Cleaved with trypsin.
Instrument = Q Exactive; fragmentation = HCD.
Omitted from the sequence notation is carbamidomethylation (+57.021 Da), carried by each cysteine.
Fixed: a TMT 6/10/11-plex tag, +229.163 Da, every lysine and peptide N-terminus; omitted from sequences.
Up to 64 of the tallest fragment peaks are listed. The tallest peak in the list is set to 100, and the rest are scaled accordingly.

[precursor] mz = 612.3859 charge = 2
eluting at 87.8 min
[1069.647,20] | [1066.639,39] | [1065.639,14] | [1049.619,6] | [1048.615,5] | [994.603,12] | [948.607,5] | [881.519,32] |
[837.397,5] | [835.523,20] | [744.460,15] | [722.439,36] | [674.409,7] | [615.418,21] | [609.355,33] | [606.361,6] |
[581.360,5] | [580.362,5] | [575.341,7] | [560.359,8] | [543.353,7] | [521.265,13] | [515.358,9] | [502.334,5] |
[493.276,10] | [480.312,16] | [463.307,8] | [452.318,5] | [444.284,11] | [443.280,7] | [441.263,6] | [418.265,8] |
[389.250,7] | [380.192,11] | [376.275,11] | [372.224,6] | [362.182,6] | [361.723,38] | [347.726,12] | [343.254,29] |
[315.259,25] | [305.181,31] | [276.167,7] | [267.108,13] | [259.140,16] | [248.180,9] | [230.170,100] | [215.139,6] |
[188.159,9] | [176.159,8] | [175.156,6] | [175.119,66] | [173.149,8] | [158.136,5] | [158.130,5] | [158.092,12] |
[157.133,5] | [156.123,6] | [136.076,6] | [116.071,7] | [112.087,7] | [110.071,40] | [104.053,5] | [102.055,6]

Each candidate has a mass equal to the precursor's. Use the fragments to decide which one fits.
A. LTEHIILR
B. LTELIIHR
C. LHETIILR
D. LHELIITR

D, peptide LHELIITR.

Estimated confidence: very strong, 99%
Peak annotations: 102.055 = imm E; 110.071 = imm H; 112.087 = imm R-NH3; 158.092 = y1-NH3+; 175.119 = y1+; 215.139 = int(IT); 230.170 = whole tag; 259.140 = y2-NH3+; 267.108 = int(HE); 276.167 = y2+; 315.259 = a1+; 343.254 = b1+; 361.723 = b4++; 362.182 = int(HEL-H2O); 372.224 = y3-NH3+; 380.192 = int(HEL); 389.250 = y3+; 418.265 = b5++; 441.263 = y7++; 452.318 = a2+; 480.312 = b2+; 493.276 = int(HELI); 502.334 = y4+; 581.360 = a3+; 609.355 = b3+; 615.418 = y5+; 722.439 = b4+; 744.460 = y6+; 835.523 = b5+; 881.519 = y7+; 948.607 = b6+